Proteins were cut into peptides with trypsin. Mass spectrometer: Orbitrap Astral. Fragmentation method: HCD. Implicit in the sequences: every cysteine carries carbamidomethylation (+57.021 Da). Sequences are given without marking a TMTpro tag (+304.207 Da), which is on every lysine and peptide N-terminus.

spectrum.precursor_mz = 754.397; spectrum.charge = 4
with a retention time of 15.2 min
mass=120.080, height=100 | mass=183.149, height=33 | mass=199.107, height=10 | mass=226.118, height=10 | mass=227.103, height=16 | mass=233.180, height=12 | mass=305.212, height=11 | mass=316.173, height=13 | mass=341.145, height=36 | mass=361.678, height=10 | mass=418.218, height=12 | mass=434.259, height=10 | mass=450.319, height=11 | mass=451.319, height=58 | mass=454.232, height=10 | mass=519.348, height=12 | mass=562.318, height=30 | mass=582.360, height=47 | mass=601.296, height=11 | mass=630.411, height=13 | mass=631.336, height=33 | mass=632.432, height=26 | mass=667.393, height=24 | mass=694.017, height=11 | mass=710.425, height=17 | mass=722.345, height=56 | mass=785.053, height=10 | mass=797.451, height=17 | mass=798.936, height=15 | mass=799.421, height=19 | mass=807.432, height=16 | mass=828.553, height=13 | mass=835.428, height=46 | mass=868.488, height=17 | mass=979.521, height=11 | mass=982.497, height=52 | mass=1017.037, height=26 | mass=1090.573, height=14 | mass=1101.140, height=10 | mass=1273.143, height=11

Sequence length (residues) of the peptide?
Length: 20 residues.

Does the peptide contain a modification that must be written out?
No reportable modification.

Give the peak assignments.
y_1+ +K at 451.319; y_2+ +M at 582.360; y_3+ +Q at 710.425; y_4+ +S at 797.451; y_5+ +A at 868.488; y_15++ at 1017.037; y_16++ +F at 1090.573; b_1+ +E at 434.259; b_2+ +Q at 562.318; b_3+ +C at 722.345; b_4+ +L at 835.428; b_5+ +F at 982.497; y_6-NH3+ at 979.521; a_4+ at 807.432; int PE-CO at 199.107; int PQ at 226.118; int PE at 227.103; int PQD at 341.145; int PQDL at 454.232; int PQDLF at 601.296; imm. F at 120.080; intact tag at 305.212

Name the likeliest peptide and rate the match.
1. EQCLFPLPEPQDLFQASQMK, probability 0.99

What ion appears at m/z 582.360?
Ion y_2+ is the peak at m/z 582.360: the last 2 residues (MK), charge 1+.

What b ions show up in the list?
b1, b2, b3, b4 and b5.